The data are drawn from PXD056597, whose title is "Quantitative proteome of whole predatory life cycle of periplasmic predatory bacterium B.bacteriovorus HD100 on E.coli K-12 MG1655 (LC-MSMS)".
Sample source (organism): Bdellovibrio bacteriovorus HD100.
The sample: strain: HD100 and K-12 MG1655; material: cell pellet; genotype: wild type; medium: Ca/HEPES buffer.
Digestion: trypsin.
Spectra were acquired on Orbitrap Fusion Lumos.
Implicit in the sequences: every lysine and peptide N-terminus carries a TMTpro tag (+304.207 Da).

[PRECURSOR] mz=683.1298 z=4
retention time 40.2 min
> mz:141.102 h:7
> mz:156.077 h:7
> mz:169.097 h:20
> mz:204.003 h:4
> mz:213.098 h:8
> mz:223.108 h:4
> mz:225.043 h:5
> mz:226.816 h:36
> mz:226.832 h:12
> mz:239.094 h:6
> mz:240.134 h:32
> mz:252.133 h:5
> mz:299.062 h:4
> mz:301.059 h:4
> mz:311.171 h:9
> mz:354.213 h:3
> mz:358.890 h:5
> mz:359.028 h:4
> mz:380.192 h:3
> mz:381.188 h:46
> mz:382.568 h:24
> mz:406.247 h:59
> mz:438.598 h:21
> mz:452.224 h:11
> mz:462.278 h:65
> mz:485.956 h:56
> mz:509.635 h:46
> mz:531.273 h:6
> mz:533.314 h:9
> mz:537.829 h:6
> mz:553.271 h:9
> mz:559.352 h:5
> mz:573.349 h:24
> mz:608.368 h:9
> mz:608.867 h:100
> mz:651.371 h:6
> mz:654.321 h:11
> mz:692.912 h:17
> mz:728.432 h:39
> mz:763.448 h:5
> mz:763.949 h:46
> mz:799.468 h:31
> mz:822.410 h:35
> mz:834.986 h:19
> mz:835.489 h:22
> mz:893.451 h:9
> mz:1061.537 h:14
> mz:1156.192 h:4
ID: HAKEAAPAAAAAPAAPATTAPAGH - 99%
Modifications: only the fixed ones
Elemental formula: C108[13C]14H195N31[15N]4O35
Precursor error: -0.2 ppm
Matched intensity: 87%
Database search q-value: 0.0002
Protein match: Uncharacterized protein (Bd2577, Q6MK36)
Residues: 50-73
What each peak is: [(608.867, "b6++"), (462.278, "b8+++"), (406.247, "b6+++"), (485.956, "b9+++"), (381.188, "y4"), (509.635, "b10+++"), (763.949, "b10++"), (728.432, "b9++"), (822.410, "y9"), (240.134, "int(AAP)"), (799.468, "b11++"), (382.568, "b5+++"), (573.349, "b5++"), (835.489, "b12++ isotope"), (438.598, "b7+++"), (169.097, "int(AP)"), (834.986, "b12++"), (692.912, "b8++"), (1061.537, "y12"), (452.224, "y5"), (654.321, "y7"), (553.271, "y6"), (893.451, "y10"), (311.171, "int(AAPA)"), (533.314, "b11+++"), (213.098, "y2"), (141.102, "int(AP-CO)"), (156.077, "y1"), (537.829, "b4++"), (531.273, "y12++"), (358.890, "b4+++")]